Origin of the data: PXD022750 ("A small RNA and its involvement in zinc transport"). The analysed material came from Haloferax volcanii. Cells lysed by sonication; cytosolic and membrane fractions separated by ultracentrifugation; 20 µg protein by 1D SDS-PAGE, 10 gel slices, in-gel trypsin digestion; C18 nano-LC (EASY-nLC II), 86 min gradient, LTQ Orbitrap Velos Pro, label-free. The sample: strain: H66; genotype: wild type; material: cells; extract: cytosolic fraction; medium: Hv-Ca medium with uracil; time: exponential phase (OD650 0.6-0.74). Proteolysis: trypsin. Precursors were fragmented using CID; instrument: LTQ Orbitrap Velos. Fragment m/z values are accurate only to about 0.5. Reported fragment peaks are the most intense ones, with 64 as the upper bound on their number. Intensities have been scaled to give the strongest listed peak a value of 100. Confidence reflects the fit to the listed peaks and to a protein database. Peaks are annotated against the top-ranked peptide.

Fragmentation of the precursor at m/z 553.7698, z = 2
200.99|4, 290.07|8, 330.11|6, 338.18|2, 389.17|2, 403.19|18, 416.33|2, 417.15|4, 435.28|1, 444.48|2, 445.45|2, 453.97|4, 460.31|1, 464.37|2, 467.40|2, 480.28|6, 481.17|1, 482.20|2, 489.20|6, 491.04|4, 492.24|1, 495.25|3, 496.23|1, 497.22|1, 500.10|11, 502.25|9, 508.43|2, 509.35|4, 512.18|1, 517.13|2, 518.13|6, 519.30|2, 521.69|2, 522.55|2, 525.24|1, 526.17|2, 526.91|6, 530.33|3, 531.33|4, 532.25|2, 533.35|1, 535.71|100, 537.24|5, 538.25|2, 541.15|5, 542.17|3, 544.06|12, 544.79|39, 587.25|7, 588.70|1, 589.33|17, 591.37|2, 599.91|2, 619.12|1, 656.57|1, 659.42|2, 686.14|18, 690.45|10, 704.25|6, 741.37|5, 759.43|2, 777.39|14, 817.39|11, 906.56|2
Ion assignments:
y2 +DR	290.07
y3 +L	403.19
y4 +V	502.25
y5 +S	589.33
y6 +T	690.45
y7 +S	777.39
y8 +E	906.56
y9++ +A	489.20
b2 +[+42.0106]-SA	200.99
b3 +E	330.11
b4 +S	417.15
b5 +T	518.13
b7 +SV	704.25
b8 +L	817.39
y7-H2O	759.43
b5-H2O	500.10
b6-H2O	587.25
b7-H2O	686.14
parent-H2O++	544.79
b5 isotope	519.30
Peptide candidates:
1. [+42.0106]-SAESTSVLDR: 99%
Modifications: acetylation on the N-terminus; Monoisotopic mass: 1105.5251 Da; Precursor mass error: -0.1 ppm; Protein match: ABC transporter permease (JK351_03130, A0A8T5CIK8); Protein positions: 2-11; Taxon: Haloferax volcanii